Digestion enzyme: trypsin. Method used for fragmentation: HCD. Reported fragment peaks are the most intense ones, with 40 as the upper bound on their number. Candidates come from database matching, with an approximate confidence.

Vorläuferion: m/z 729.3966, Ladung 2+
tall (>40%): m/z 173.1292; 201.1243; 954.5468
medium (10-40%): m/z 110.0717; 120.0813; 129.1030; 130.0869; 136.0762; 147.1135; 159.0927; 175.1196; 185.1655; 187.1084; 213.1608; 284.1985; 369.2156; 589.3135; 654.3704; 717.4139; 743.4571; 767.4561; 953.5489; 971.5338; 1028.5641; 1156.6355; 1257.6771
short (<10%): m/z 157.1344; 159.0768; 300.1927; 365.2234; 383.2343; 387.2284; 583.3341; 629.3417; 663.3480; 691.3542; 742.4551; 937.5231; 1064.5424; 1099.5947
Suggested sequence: SITGAGGFIASHIAR
Match confidence: 0.99
Mods: none; Molecular formula: C64H104N20O19; Theoretical neutral mass: 1456.7787 Da; Mass error: -0.0 ppm; Cleavages seen: 7 of 14; Order not shown by the fragments: S1-I2, G4-A5, G6-F8, S11-A14
What each peak is: b2 201.12 | a2 173.13 | y10 1028.56 | y6 654.37 | F immonium 120.08 | y1 175.12 | y12 1156.64 | y13 1257.68 | y7 767.46 | H immonium 110.07 | y13++ 629.34 | internal TG 159.08 | y5 583.33